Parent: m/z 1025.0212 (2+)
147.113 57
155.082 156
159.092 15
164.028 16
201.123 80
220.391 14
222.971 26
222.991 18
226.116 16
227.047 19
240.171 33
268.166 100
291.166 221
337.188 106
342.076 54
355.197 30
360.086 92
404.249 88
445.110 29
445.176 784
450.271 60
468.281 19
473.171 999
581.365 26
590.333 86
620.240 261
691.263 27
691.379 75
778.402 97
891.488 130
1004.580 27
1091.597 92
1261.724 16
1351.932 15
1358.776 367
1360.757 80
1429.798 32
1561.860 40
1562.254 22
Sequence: C[Pyro-carbamidomethyl]TDIFAPGLSILSTWIGSK
Estimated confidence: 75%
Peak labels: 473.171 [b4] | 445.176 [a4] | 1358.776 [y13] | 620.240 [b5] | 291.166 [y3] | 155.082 [internal PG] | 891.488 [y8] | 268.166 [internal PGL] | 778.402 [y7] | 1091.597 [y10] | 360.086 [b3] | 404.249 [y4] | 590.333 [y5] | 201.123 [internal LS] | 691.379 [y6] | 147.113 [y1] | 342.076 [b3-H2O] | 1429.798 [y14] | 355.197 [internal PGLS] | 1004.580 [y9] | 691.263 [b6] | 581.365 [internal PGLSIL] | 468.281 [internal PGLSI] | 227.047 [b2-H2O] | 1261.724 [y12] | 159.092 [immonium W]

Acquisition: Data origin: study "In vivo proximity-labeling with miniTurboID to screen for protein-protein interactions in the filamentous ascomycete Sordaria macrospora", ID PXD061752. The material is from Sordaria macrospora. Proximity labeling (BioID) with a smaller miniTurboID biotin ligase was tested in the filamentous fungus Sordaria macrospora, using the STRIPAK interactor SCI1 as bait. Strains expressing SCI1-TurboID, SCI1-miniTurboID (complementing a sci1 deletion) or free TurboID (control) were grown in three biological replicates, and biotinylated proteins were enriched and identified by label-free LC-MS. Mycelium grown 3 days in BMM, biotin pulse; lysis, Strep-Tactin affinity capture of biotinylated proteins, SDS-PAGE, in-gel trypsin digestion, C18 StageTips; nanoLC C18 on Q Exactive HF, data-dependent top10 HCD; MaxQuant LFQ. Experimental condition: material: mycelium, biotin affinity-enriched proteins; medium: Biomalt maize medium. The digesting enzyme was trypsin. For these measurements the instrument was Q Exactive HF. Multiply charged fragments may be listed at their singly charged m/z, since the data were charge-deconvoluted.